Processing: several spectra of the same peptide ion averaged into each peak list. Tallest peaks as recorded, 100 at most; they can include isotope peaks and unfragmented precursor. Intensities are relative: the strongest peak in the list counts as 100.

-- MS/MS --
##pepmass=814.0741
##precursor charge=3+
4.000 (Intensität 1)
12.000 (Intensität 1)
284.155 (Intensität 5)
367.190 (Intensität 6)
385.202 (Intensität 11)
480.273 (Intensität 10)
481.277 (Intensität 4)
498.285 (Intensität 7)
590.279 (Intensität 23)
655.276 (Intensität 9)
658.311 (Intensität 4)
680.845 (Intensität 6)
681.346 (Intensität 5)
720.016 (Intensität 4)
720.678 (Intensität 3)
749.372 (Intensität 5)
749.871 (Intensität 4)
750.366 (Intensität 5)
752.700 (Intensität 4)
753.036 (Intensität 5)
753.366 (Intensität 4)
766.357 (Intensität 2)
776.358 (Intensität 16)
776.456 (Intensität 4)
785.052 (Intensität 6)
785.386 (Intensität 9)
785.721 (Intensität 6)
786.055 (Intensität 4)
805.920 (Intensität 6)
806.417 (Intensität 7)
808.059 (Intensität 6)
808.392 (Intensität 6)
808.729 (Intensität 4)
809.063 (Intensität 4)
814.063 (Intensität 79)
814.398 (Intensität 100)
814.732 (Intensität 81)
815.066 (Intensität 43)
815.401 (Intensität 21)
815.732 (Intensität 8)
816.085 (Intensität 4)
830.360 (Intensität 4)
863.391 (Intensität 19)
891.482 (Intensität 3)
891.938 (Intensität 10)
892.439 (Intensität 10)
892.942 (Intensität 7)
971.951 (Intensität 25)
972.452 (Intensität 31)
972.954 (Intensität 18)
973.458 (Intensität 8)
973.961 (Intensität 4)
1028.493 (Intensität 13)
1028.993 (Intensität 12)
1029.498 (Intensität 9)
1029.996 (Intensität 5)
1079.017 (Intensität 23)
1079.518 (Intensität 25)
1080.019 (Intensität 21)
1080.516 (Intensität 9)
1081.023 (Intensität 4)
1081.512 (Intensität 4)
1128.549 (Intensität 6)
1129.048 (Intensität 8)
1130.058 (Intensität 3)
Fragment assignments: y6 at 776.456, y7 at 891.482, y11^2 at 680.845, y12^2 at 749.372, y13^2 at 805.920, y15^2 at 891.938, y16^2 at 971.951, y17^2 at 1028.493, y18^2 at 1079.017, y19^2 at 1128.549, y19^3 at 752.700, y20^3 at 785.052, b3 at 284.155, b4 at 385.202, b5 at 498.285, b6 at 658.311, b8 at 830.360, b4-18 at 367.190, b5-18 at 480.273, p-18^3 at 808.059, p^3 at 814.063, b5-18+i at 481.277, y11^2+i at 681.346, y12^2+i at 749.871, y12^2+2i at 750.366, y19^3+i at 753.036, y19^3+2i at 753.366, y20^3+i at 785.386, y20^3+2i at 785.721, y20^3+3i at 786.055, y13^2+i at 806.417, p-18^3+i at 808.392, p-18^3+2i at 808.729, p-18^3+3i at 809.063, p^3+i at 814.398, p^3+2i at 814.732, p^3+3i at 815.066, y15^2+i at 892.439, y15^2+2i at 892.942, y16^2+i at 972.452, y16^2+2i at 972.954, y16^2+3i at 973.458, y17^2+i at 1028.993, y17^2+2i at 1029.498, y17^2+3i at 1029.996, y18^2+i at 1079.518, y18^2+2i at 1080.019, y18^2+3i at 1080.516, y19^2+i at 1129.048
Best hit: SPVTIC(cam)GDIHGQFHDLVELFR
P(correct): 99%
PTMs: carbamidomethylation on C6; Monoisotopic mass: 2439.2005 Da; Cleavages seen: 11 of 20

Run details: The sample comes from Zea mays. Peptides were fragmented with CID.